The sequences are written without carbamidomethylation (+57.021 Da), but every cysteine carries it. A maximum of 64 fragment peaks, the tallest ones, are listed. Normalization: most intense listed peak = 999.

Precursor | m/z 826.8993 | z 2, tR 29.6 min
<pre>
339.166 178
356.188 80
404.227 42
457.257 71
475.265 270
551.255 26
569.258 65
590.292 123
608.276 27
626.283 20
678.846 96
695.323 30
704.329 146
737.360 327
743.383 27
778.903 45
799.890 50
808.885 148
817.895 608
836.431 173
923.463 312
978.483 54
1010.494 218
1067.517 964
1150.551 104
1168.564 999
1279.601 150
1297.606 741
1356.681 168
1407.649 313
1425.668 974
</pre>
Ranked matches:
1) QVQETGSSVFDATQR: almost certain
Modifications: none | Formula: C68H109N21O27 | Monoisotopic mass: 1651.7802 Da | Intensity explained: 90% | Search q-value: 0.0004 | Measured neutral mass: 1651.784 Da | Peptide ends: one end was not made by the enzyme | Residues the ladder does not order: Q1-V2, T13-R15
Fragment ions: 339.17 [b3-NH3+], 404.23 [y3+], 457.26 [y4-H2O+], 475.27 [y4+], 569.26 [b5-NH3+], 590.29 [y5+], 626.28 [b6-NH3+], 704.33 [y13-H2O++], 737.36 [y6+], 817.90 [prec-H2O++], 836.43 [y7+], 923.46 [y8+], 1010.49 [y9+], 1067.52 [y10+], 1150.55 [y11-H2O+], 1168.56 [y11+], 1279.60 [y12-H2O+], 1297.61 [y12+], 1407.65 [y13-H2O+], 1425.67 [y13+]

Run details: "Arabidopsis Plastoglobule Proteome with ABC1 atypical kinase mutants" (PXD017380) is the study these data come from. Sample origin: Arabidopsis thaliana. Proteolysis: trypsin. MS used: Q Exactive.